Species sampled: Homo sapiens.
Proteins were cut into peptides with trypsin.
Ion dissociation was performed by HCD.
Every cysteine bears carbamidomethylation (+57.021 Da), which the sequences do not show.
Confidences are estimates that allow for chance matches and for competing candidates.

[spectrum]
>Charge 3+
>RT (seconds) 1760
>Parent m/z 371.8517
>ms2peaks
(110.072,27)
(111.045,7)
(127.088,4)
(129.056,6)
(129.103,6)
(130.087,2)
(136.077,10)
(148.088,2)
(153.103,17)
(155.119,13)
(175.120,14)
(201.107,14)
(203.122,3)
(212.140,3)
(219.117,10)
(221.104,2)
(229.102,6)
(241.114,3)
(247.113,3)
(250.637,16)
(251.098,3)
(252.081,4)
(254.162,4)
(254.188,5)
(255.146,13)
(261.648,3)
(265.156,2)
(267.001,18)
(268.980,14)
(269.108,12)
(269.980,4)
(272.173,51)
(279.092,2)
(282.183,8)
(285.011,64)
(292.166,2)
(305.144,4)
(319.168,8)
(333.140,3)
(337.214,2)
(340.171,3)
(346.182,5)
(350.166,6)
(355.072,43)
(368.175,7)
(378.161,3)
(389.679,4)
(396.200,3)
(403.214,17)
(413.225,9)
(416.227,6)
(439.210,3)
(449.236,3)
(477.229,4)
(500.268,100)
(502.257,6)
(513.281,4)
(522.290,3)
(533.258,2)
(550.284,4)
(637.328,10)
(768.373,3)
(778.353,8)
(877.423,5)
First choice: M[Oxidation]VVMHPMPR, probability 99%
Mods: oxidation on M1 | Molecular formula: C47H80N14O11S3 | Mass error: +3.5 ppm | Backbone bonds with an ion: 7 of 8 | Protein's organism: Homo sapiens
Annotation: 500.268 y4; 272.173 y2; 110.072 immonium H; 403.214 y3; 250.637 y4^2; 175.120 y1; 255.146 y2-17; 269.108 internal MH; 219.117 a2; 637.328 y5; 413.225 b4-64; 319.168 y5^2; 282.183 b3-64; 368.175 internal VMH; 229.102 b2-18; 346.182 b3; 550.284 b5-64; 254.162 y2-18; 247.113 b2; 241.114 internal MH-28; 768.373 y6